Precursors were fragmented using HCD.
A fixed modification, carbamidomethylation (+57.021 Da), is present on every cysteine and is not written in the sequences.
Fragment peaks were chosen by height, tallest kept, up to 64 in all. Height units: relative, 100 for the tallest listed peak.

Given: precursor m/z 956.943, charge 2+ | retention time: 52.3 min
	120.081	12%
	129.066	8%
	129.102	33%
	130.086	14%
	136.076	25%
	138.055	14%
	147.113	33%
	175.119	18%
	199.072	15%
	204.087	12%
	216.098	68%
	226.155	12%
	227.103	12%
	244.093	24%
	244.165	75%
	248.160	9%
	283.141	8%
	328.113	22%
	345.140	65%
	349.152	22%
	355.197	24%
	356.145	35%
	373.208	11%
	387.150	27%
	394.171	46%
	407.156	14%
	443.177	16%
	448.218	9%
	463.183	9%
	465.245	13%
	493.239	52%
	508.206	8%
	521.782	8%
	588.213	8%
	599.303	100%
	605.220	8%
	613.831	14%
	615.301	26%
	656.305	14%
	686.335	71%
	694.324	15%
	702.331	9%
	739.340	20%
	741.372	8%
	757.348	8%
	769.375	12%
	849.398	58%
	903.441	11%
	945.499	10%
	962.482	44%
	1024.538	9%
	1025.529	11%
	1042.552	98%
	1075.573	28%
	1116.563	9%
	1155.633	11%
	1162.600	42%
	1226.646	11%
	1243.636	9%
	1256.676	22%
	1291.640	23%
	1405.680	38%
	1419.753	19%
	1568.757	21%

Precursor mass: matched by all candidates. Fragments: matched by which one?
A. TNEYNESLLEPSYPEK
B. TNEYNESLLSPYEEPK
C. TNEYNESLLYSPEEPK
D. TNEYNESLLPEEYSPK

The answer is TNEYNESLLYSPEEPK, option C. Matched b and y ions: 12 for A, 13 for B, 15 for C and 12 for D.

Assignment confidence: 99%
What each peak is: 147.113 -> y1, 244.165 -> y2, 373.208 -> y3, 599.303 -> y5, 686.335 -> y6, 849.398 -> y7, 962.482 -> y8, 1075.573 -> y9, 1162.600 -> y10, 1291.640 -> y11, 1405.680 -> y12, 1568.757 -> y13, 216.098 -> b2, 345.140 -> b3, 508.206 -> b4, 129.102 -> y1-H2O, 130.086 -> y1-NH3, 226.155 -> y2-H2O, 355.197 -> y3-H2O, 199.072 -> b2-NH3, 328.113 -> b3-NH3, 605.220 -> b5-NH3, 227.103 -> internal-PE, 244.093 -> internal-NE, 356.145 -> internal-PEE, 407.156 -> internal-NEY, 443.177 -> internal-SPEE, 136.076 -> Y immonium